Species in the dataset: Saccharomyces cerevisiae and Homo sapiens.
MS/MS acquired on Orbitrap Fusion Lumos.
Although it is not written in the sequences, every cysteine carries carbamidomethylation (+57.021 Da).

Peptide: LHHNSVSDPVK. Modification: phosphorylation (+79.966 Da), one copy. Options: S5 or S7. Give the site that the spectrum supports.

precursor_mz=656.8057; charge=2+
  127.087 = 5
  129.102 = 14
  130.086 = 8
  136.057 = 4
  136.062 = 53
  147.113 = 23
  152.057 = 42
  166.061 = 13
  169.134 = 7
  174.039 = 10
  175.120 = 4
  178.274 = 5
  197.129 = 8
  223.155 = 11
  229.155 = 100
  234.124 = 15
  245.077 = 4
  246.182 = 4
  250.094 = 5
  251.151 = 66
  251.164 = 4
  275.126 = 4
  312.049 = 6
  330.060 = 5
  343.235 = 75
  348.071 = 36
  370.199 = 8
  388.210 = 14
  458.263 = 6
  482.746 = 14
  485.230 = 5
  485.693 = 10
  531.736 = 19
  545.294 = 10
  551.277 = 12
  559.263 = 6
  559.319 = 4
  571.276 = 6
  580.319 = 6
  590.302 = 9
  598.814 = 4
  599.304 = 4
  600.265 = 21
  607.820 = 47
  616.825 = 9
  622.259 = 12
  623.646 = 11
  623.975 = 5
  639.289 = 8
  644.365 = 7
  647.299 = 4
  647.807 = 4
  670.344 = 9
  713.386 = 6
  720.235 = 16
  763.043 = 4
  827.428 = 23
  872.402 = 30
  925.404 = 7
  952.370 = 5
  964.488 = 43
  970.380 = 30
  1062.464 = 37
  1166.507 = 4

The site of modification is S5; the peptide is LHHNS(ph)VSDPVK. y5 at 545.294 and y6 at 644.365 will fit S5 but will not fit S7.

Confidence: 99%
Explained peaks: 147.113: y1; 246.182: y2; 343.235: y3; 458.263: y4; 545.294: y5; 644.365: y6; 925.404: y8; 1062.464: y9; 531.736: y9^2; 600.265: y10^2; 251.151: b2; 388.210: b3; 970.380: b8; 485.693: b8^2; 1166.507: b10; 129.102: y1-H2O; 130.086: y1-NH3; 229.155: y2-NH3; 713.386: y7-H3PO4; 827.428: y8-H3PO4; 964.488: y9-H3PO4; 482.746: y9-H3PO4^2; 551.277: y10-H3PO4^2; 370.199: b3-H2O; 485.230: b4-NH3; 571.276: b5-H3PO4; 670.344: b6-H3PO4; 872.402: b8-H3PO4; 952.370: b8-H2O; 223.155: a2; 607.820: prec-H3PO4^2; 647.807: prec-H2O^2; 169.134: int. PV-CO; 197.129: int. PV; 275.126: int. HH